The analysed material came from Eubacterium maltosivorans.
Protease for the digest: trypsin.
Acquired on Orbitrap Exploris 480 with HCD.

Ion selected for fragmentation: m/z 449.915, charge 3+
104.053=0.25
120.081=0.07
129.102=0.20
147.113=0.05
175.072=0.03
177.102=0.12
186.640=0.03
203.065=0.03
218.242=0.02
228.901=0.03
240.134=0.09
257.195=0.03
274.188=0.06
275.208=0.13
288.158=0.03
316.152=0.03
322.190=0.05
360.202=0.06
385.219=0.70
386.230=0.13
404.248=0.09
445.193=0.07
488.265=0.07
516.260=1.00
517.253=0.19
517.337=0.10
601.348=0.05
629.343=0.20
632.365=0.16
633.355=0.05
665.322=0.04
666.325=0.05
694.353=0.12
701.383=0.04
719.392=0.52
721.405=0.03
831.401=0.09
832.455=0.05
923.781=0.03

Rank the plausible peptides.
  RIDMISDIEKK (prob. 0.99)

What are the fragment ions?
y1 at 147.113 | y2 at 275.208 | y3 at 404.248 | y4 at 517.337 | y5 at 632.365 | y6 at 719.392 | y6 2+ at 360.202 | b3 at 385.219 | b4 at 516.260 | b5 at 629.343 | b7 at 831.401 | y1-H2O at 129.102 | y2-H2O at 257.195 | y6-H2O at 701.383 | a4 at 488.265 | a5 at 601.348 | internal SD-CO at 175.072 | internal SD at 203.065 | internal ISD at 316.152 | internal SDIE at 445.193 | immonium M at 104.053

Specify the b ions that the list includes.
b3, b4, b5 and b7.

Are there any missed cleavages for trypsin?
2 missed: after R1 and K10.

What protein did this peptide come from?
Ribose 5-phosphate isomerase B (rpiB, A0A4P9C8J3), residues 136 to 146.

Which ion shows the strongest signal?
mz=516.260; ion=b4; description=the first 4 residues (RIDM), charge 1+